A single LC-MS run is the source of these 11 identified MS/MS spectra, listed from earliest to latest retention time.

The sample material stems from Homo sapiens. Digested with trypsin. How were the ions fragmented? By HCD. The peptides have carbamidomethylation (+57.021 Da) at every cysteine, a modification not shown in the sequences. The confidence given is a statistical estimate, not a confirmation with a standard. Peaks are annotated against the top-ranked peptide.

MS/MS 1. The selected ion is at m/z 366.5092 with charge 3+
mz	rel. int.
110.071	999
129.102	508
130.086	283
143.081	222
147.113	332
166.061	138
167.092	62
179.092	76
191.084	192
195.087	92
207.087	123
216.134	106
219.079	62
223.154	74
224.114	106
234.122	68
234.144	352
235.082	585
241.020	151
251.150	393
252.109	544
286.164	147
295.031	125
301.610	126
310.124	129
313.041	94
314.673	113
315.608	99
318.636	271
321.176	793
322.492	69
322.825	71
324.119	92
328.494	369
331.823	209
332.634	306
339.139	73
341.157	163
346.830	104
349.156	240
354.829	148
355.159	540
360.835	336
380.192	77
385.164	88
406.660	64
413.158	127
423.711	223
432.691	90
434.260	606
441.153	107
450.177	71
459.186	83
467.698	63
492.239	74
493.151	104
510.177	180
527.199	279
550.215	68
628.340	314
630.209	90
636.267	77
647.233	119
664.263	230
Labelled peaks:
imm. H 110.071
y1-H2O 129.102
y1-NH3 130.086
y1 147.113
int(GH-CO) 167.092
int(SM-CO) 191.084
int(GH) 195.087
y2-H2O 216.134
int(SM) 219.079
int(HI-CO) 223.154
a2 224.114
y2 234.144
b2-NH3 235.082
int(HI) 251.150
b2 252.109
y5^2 286.164
y6^2 314.673
y3 321.176
b6-NH3^2 324.119
y9^3 328.494
b6^2 332.634
b3 339.139
precursor-NH3^3 360.835
y7^2 380.192
int(HSMG) 413.158
y8^2 423.711
b8^2 432.691
y4 434.260
b9-NH3^2 467.698
y9^2 492.239
b5-NH3 510.177
b5 527.199
y6 628.340
a6 636.267
b6-NH3 647.233
b6 664.263
Likeliest peptide: NHSMGHISSK
ID confidence: very strong
Other contenders: none close
Mods: none
Intensity explained: 71%
Bond coverage: 9 of 9
Residues the ladder does not order: none

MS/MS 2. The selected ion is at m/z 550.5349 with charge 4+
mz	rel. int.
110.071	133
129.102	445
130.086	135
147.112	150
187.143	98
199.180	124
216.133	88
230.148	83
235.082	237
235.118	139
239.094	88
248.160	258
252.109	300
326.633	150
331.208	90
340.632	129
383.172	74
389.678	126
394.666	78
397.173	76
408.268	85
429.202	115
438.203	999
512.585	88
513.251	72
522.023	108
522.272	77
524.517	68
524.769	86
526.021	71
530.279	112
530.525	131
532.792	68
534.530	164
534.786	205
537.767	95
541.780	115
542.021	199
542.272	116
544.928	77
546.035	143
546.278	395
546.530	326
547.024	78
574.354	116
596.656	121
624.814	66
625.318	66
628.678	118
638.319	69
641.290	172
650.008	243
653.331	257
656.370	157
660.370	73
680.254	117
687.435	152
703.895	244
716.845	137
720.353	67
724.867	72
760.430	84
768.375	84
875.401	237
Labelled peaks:
imm. H 110.071
y1-H2O 129.102
y1-NH3 130.086
y1 147.112
y2-H2O 230.148
b2-NH3 235.082
y2 248.160
b2 252.109
b6^2 340.632
b7^2 397.173
y7^2 408.268
y19^4 522.023
y19^4 13C 522.272
precursor-CH4SO^4 534.530
precursor-CH4SO^4 13C 534.786
precursor-H2O^4 546.035
precursor-NH3^4 546.278
precursor-NH3^4 13C 546.530
y5 574.354
y18^3 650.008
y12^2 660.370
b6 680.254
y6 687.435
y13^2 703.895
y14^2 760.430
Likeliest peptide: NHSM[+15.9949]GHISSKSSDKLNLVTK
ID confidence: strong
Other contenders: none close
Mods: oxidation on M4
Intensity explained: 46%
Bond coverage: 10 of 19
Residues the ladder does not order: S3-H6, S9-D13, N16-V18

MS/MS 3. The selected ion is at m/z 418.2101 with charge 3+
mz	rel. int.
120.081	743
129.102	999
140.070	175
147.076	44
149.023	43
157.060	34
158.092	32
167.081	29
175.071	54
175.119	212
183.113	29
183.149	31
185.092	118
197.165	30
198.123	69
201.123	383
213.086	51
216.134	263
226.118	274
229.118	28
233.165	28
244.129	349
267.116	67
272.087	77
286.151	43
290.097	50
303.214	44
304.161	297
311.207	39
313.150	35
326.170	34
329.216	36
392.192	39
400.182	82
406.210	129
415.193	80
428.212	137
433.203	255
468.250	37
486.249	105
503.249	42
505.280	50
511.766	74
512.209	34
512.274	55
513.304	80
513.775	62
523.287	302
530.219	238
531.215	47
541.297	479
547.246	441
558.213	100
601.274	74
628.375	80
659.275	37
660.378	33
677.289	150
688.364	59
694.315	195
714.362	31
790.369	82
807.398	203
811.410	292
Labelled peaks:
imm. F 120.081
y1-NH3 158.092
y1 175.119
int(SK-H2O) 198.123
b2-H2O 213.086
int(SK) 216.134
y2-H2O 286.151
y2 304.161
int(SKL-H2O) 311.207
int(SKL) 329.216
y3-H2O 415.193
b4-H2O 428.212
y3 433.203
y7^2 468.250
y8-NH3^2 503.249
y8^2 511.766
y4-NH3 530.219
b5-H2O 541.297
y4 547.246
y5-NH3 677.289
b6-H2O 688.364
y5 694.315
y6-NH3 790.369
y6 807.398
Likeliest peptide: ETSKLFNEER
ID confidence: very strong
Other contenders: none close
Mods: none
Intensity explained: 48%
Bond coverage: 8 of 9
Residues the ladder does not order: E1-T2

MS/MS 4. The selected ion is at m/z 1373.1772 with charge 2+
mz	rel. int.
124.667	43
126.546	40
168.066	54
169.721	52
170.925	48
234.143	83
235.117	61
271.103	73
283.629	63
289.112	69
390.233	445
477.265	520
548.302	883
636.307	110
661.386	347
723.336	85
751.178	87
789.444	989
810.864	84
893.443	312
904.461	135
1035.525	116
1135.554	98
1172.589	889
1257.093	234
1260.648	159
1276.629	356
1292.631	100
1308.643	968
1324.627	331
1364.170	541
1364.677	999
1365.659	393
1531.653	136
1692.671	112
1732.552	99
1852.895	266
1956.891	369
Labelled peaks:
y2 234.143
int(PH) 235.117
b3-H2O 271.103
b3 289.112
y4 390.233
y5 477.265
y6 548.302
b6 636.307
y7 661.386
b7 723.336
y9 789.444
b9 893.443
y10 904.461
y25^2 1172.589
y14 1308.643
precursor-H2O^2 1364.170
precursor-H2O^2 13C 1364.677
y20 1852.895
b20 1956.891
Likeliest peptide: SNSLPHSAVSNAGSKSSVMDGAIASGVSK
ID confidence: very strong
Other contenders: none close
Mods: none
Intensity explained: 76%
Bond coverage: 13 of 28
Residues the ladder does not order: S1-S3, P5-H6, A8-V9, S10-K15, S16-M19, G21-A22, G26-V27, S28-K29

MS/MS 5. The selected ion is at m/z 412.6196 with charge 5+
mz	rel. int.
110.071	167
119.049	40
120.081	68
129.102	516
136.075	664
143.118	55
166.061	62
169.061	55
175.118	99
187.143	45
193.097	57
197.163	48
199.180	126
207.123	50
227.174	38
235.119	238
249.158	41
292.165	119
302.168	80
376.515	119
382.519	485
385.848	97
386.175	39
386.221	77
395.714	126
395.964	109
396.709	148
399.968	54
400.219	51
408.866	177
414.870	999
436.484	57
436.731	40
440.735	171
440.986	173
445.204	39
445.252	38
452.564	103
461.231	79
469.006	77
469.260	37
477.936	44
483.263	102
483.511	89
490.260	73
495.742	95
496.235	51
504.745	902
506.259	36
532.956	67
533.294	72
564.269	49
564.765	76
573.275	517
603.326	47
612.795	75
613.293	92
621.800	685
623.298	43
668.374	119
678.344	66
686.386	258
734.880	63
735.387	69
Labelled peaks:
imm. H 110.071
imm. Y 136.075
b2-H2O 169.061
y1 175.118
int(LL-CO) 199.180
int(PH-CO) 207.123
int(LL) 227.174
int(PH) 235.119
int(YK) 292.165
y9^3 382.519
y6^2 396.709
y10^3 414.870
b4-H2O 445.204
y11^3 452.564
y7^2 461.231
y12^3 490.260
y8-H2O^2 495.742
y8-NH3^2 496.235
y8^2 504.745
y13^3 532.956
y13^3 13C 533.294
y9-H2O^2 564.269
y9-NH3^2 564.765
y9^2 573.275
y10-H2O^2 612.795
y10-NH3^2 613.293
y10^2 621.800
y11^2 678.344
b6-H2O 686.386
y12^2 734.880
y12^2 13C 735.387
Likeliest peptide: EGLYKLLPHSEYSRPNR
ID confidence: very strong
Other contenders: none close
Mods: none
Intensity explained: 69%
Bond coverage: 9 of 16
Residues the ladder does not order: E1-Y4, Y12-N16

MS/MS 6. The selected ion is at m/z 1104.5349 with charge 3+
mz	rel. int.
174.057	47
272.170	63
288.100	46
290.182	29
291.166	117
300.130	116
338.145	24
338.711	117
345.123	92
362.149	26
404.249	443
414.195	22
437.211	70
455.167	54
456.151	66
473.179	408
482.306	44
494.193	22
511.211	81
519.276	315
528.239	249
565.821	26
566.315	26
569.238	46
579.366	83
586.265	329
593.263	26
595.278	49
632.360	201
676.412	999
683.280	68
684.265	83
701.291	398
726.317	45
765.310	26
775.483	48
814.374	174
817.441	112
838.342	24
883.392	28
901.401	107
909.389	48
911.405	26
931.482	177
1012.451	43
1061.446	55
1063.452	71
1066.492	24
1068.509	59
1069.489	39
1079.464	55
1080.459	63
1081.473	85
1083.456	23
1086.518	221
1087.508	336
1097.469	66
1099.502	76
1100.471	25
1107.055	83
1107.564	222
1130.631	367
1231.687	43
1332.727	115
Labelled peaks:
y2 272.170
y5^2 290.182
y6^2 338.711
y4 482.306
y11^2 565.821
y5 579.366
b5 595.278
y6 676.412
b6 726.317
y7 775.483
b8 911.405
b9 1012.451
b10-H2O 1081.473
b10 1099.502
y23^2 1107.055
y11 1130.631
y12 1231.687
y13 1332.727
Likeliest peptide: [+42.0106]-THTNVMNATSPPAGSNGNSVTTPGNSVPPPLPR
ID confidence: strong
Other contenders: none close
Mods: acetylation on the N-terminus
Intensity explained: 31%
Bond coverage: 13 of 32
Residues the ladder does not order: T1-V5, N7-A8, P11-V20, P23-S26, P30-L31, P32-R33

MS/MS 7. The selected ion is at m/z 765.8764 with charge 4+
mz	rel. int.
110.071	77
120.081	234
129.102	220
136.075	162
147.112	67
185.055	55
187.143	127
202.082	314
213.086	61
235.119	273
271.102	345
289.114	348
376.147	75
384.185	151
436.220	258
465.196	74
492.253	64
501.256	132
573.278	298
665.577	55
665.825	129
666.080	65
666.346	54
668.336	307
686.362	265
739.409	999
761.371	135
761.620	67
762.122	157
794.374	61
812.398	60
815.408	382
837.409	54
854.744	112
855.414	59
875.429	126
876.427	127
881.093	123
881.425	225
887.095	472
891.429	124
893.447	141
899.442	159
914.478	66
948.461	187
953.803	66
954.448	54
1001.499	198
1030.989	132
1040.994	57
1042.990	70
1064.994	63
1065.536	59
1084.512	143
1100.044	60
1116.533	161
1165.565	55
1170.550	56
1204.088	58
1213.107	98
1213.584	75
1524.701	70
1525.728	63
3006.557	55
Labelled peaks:
imm. H 110.071
imm. F 120.081
y1-H2O 129.102
y1 147.112
y4 436.220
y9-H2O^2 492.253
y9^2 501.256
y5 573.278
y6 686.362
precursor-H2O^4 761.371
precursor-NH3^4 761.620
y14^2 812.398
y7 815.408
y15-H2O^2 881.425
b15^2 899.442
y8 914.478
y9 1001.499
b18-H2O^2 1064.994
y10 1116.533
y13 1524.701
Likeliest peptide: [+43.0058]-FLACVSQDGFLRVFNFDSVELHGTMK
ID confidence: strong
Other contenders: none close
Mods: carbamylation on the N-terminus
Intensity explained: 33%
Bond coverage: 11 of 25
Residues the ladder does not order: F1-R12, F14-N15, G23-M25

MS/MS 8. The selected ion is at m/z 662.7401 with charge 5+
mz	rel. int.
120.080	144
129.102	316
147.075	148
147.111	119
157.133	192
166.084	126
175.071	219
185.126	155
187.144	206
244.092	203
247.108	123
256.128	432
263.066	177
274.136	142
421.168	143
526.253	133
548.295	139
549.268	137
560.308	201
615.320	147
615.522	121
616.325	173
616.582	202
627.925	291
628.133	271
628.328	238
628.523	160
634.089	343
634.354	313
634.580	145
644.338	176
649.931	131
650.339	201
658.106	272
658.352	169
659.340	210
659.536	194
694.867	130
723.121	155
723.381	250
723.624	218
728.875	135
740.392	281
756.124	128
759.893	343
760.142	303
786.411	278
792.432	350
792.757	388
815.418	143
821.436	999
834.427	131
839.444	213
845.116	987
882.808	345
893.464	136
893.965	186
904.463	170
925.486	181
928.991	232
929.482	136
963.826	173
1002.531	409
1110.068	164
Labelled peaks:
imm. F 120.080
y1-H2O 129.102
a2 147.075
y1 147.111
int(AI-CO) 157.133
b2 175.071
int(AI) 185.126
int(DGA) 244.092
int(VM[+15.9949]) 247.108
b3-H2O 256.128
int(M[+15.9949]D) 263.066
b3 274.136
b4 421.168
y8^2 560.308
y28^5 627.925
precursor-NH3^5 659.340
precursor-NH3^5 13C 659.536
y18^3 740.392
y12^2 786.411
y20^3 792.432
y21^3 821.436
y13-NH3^2 834.427
y22^3 845.116
y23^3 882.808
y14^2 893.464
y14^2 13C 893.965
b19-H2O^2 904.463
y25^3 925.486
y15^2 928.991
y26^3 963.826
y16^2 1002.531
Likeliest peptide: SSVM[+15.9949]DGAIASGVSKFATLSLHDRKERHHEK
ID confidence: very strong
Other contenders: none close
Mods: oxidation on M4
Intensity explained: 56%
Bond coverage: 15 of 29
Residues the ladder does not order: G6-A7, G11-V12, S13-K14, T17-L18, S19-D22, R23-E29

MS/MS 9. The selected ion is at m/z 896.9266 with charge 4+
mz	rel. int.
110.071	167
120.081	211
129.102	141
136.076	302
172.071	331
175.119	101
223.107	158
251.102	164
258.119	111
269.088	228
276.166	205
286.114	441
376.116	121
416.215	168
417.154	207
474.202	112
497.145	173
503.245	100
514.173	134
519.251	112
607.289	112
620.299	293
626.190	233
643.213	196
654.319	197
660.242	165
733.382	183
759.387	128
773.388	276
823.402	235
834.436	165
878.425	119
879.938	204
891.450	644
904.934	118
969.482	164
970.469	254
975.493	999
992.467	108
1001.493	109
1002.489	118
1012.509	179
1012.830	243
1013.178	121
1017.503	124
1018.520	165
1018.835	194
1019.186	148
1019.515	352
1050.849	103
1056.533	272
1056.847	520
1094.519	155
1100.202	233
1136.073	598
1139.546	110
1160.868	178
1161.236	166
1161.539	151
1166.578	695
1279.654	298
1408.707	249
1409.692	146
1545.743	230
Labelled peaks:
imm. H 110.071
imm. F 120.081
b2 172.071
y1 175.119
a3 258.119
b3-NH3 269.088
y2 276.166
b3 286.114
b4 417.154
b5-NH3 514.173
y4 519.251
y5 620.299
b6-NH3 643.213
int(PAENNK) 654.319
b6 660.242
y6 733.382
y13^2 773.388
y7 834.436
y8 891.450
y25^3 975.493
y9-H2O 1001.493
y9-NH3 1002.489
y9 1019.515
y28^3 1100.202
y19^2 1136.073
y10 1166.578
y11 1279.654
y12 1408.707
Likeliest peptide: NGNMNEPAENNKPELTWVHEIFQGTLTNETR at M+1
ID confidence: strong
Other contenders: none close
Mods: none
Intensity explained: 56%
Bond coverage: 17 of 30
Residues the ladder does not order: N1-G2, N5-E6, P7-K12, P13-V18, N28-E29

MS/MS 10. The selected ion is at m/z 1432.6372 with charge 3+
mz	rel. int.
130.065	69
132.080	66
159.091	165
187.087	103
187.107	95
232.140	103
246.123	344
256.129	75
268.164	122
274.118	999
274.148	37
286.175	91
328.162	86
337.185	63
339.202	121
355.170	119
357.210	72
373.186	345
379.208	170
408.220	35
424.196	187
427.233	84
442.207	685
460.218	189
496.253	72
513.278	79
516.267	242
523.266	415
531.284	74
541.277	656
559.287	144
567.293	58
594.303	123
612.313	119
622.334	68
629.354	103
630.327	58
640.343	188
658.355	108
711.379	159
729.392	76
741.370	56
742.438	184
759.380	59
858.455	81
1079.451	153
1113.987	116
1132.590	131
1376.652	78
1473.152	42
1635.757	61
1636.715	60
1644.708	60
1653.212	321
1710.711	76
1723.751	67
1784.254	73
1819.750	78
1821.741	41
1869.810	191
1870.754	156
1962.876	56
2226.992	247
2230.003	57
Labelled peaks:
imm. W 159.091
int(VS) 187.107
y2 232.140
a2 246.123
int(VSV-H2O) 268.164
b2 274.118
int(VSV) 286.175
b3-H2O 355.170
int(SVVA) 357.210
b3 373.186
y3 379.208
b4-H2O 442.207
b4 460.218
y4 516.267
b5-H2O 541.277
b5 559.287
y5 629.354
b6-H2O 640.343
b6 658.355
b7-H2O 711.379
b7 729.392
y6 742.438
b8-H2O 858.455
y19^2 1113.987
y9 1132.590
y11 1376.652
y14 1635.757
y29-NH3^2 1644.708
y29^2 1653.212
y30^2 1710.711
y31^2 1784.254
y19 2226.992
Likeliest peptide: SWVSVVAFDPYTTSVEEGDPMEFSGSDEDFQDLLHFGR
ID confidence: strong
Other contenders: none close
Mods: none
Intensity explained: 69%
Bond coverage: 17 of 37
Residues the ladder does not order: S1-W2, P10-D19, P20-S24, G25-D27, E28-D29, F30-D32, G37-R38

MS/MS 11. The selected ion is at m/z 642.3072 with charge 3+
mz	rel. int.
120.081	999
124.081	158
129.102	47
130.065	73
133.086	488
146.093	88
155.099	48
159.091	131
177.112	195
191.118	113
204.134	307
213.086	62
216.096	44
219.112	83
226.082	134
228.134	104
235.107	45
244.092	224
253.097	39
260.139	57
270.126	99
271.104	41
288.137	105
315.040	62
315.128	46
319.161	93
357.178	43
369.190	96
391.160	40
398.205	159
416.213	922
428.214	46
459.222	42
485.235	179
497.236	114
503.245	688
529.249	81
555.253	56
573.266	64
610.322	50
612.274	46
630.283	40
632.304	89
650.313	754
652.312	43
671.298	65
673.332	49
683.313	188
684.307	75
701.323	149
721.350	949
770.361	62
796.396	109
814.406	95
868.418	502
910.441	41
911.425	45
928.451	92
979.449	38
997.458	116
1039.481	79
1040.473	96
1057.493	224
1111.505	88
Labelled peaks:
imm. F 120.081
y1-H2O 129.102
imm. W 159.091
int(FA-CO) 191.118
y2 204.134
int(PD) 213.086
int(NE-CO) 216.096
int(FA) 219.112
int(NE-H2O) 226.082
int(LN) 228.134
int(FS) 235.107
int(NE) 244.092
a2 260.139
b2-H2O 270.126
b2 288.137
int(GEGA) 315.128
y3 319.161
int(LNE) 357.178
b3-H2O 369.190
int(NEF) 391.160
y4-H2O 398.205
y4 416.213
int(ALNE) 428.214
y5-H2O 485.235
y5 503.245
b5-H2O 555.253
b5 573.266
b6-H2O 612.274
b6 630.283
y6-H2O 632.304
y6 650.313
a7 673.332
b7-H2O 683.313
b7 701.323
y7 721.350
b8-H2O 796.396
b8 814.406
y8 868.418
b9-H2O 910.441
b9-NH3 911.425
b9 928.451
y9-H2O 979.449
y9 997.458
b10-H2O 1039.481
b10-NH3 1040.473
b10 1057.493
y10 1111.505
Likeliest peptide: WTVGEGALNEFAFSPDGK
ID confidence: very strong
Other contenders: none close
Mods: none
Intensity explained: 84%
Bond coverage: 13 of 17
Residues the ladder does not order: W1-T2, V3-E5, G17-K18